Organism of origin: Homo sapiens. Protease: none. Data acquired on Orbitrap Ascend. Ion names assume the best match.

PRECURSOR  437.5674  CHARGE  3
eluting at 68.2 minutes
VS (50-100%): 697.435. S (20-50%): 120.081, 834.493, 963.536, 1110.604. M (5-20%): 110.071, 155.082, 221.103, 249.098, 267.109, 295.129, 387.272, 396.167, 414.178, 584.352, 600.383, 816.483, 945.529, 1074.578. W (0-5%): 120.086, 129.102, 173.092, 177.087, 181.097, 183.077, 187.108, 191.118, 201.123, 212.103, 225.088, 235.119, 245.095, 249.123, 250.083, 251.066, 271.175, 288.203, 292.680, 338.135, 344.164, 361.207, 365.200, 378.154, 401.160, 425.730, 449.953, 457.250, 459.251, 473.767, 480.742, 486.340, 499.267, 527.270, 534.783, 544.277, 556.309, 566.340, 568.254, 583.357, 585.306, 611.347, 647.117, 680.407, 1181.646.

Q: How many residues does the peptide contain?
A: Residue count: 11.

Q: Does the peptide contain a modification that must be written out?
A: No.

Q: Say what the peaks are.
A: 288.203 -> y2 +RL, 387.272 -> y3 +V, 486.340 -> y4 +V, 600.383 -> y5 +N, 697.435 -> y6 +P, 834.493 -> y7 +H, 963.536 -> y8 +E, 1110.604 -> y9 +F, 1181.646 -> y10 +A, 271.175 -> y2-NH3, 583.357 -> y5-NH3, 680.407 -> y6-NH3, 945.529 -> y8-H2O, 183.077 -> b2-H2O, 173.092 -> a2, 212.103 -> int PN, 235.119 -> int HP, 249.098 -> int EH-H2O, 267.109 -> int EH, 396.167 -> int FEH-H2O, 414.178 -> int FEH, 566.340 -> int PNVVR, 110.071 -> imm H, 120.081 -> imm F

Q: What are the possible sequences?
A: EAFEHPNVVRL
P(correct): 0.99

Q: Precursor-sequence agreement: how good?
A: The error is +1.9 ppm, given a calculated m/z of 437.5666.